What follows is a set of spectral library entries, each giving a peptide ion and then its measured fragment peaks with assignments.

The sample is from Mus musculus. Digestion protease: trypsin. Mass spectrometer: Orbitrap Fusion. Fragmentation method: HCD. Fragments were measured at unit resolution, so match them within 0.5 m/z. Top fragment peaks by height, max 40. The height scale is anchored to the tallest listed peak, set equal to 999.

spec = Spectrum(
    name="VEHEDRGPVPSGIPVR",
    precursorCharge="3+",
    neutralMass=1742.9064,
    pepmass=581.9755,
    msms=[(877.39,108),(857.69,90),(823.06,148,"y15++"),(759.37,125),(758.52,265,"y14++"),(750.53,122),(725.52,237,"y7"),(720.39,142),(719.42,181),(690.08,280,"y13++"),(680.91,118),(659.76,120),(631.00,154,"b12++"),(629.66,114),(628.43,111,"y6"),(587.38,262),(518.23,999,"b15-H2O+++"),(510.34,175,"b9++"),(506.07,495,"y14+++"),(496.71,213),(491.28,116,"b14+++"),(451.85,89,"b8-H2O++"),(444.35,108),(441.91,85),(411.85,173),(396.31,93),(382.22,133),(371.24,101,"y3"),(363.76,98),(363.11,88),(354.19,101),(294.47,100),(272.28,136),(201.13,120,"a2"),(199.09,123),(185.11,142),(175.15,208,"y1"),(157.02,418,"y1-H2O"),(147.14,173),(129.02,260)]
)
Estimated confidence: secure